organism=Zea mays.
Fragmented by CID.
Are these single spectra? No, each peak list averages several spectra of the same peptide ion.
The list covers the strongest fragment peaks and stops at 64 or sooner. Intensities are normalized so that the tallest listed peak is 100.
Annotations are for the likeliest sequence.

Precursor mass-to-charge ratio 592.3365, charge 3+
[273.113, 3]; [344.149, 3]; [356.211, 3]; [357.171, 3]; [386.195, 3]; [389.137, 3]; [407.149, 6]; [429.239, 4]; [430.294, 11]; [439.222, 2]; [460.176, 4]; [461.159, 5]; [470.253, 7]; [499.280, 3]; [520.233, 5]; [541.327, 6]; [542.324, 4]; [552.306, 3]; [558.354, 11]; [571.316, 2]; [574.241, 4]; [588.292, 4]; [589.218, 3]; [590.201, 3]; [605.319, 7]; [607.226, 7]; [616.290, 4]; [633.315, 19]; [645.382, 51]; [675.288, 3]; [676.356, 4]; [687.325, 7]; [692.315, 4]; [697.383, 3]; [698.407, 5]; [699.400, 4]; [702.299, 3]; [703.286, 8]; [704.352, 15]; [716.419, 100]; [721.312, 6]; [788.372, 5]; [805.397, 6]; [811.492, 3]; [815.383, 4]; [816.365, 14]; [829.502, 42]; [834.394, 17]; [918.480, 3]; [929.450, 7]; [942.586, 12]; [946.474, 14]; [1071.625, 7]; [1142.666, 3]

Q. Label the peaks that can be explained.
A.
y(4): 430.294
y(5): 558.354
y(6): 645.382
y(7): 716.419
y(8): 829.502
y(9): 942.586
y(10): 1071.625
y(11): 1142.666
b(3): 356.211
b(4): 470.253
b(5): 633.315
b(6): 704.352
b(8): 946.474
y(5)-NH3: 541.327
y(7)-H2O: 698.407
y(7)-NH3: 699.400
y(8)-H2O: 811.492
b(5)-NH3: 616.290
b(6)-NH3: 687.325
b(7)-H2O: 815.383
b(7)-NH3: 816.365
b(8)-NH3: 929.450
a(5): 605.319
a(6): 676.356
a(8): 918.480
internal SQG: 273.113
internal ASQG: 344.149
internal IEN: 357.171
internal SQGL: 386.195
internal ENY-H2O: 389.137
internal ENY: 407.149
internal IENY: 520.233
y(5)-NH3 isotope: 542.324

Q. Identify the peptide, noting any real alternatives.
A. LIENYAELLASQGLLK (prob. 99%)

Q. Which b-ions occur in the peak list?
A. b3, b4, b5, b6 and b8.

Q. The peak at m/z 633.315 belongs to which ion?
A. m/z 633.315 represents b(5), namely the first 5 residues (LIENY), charge 1+.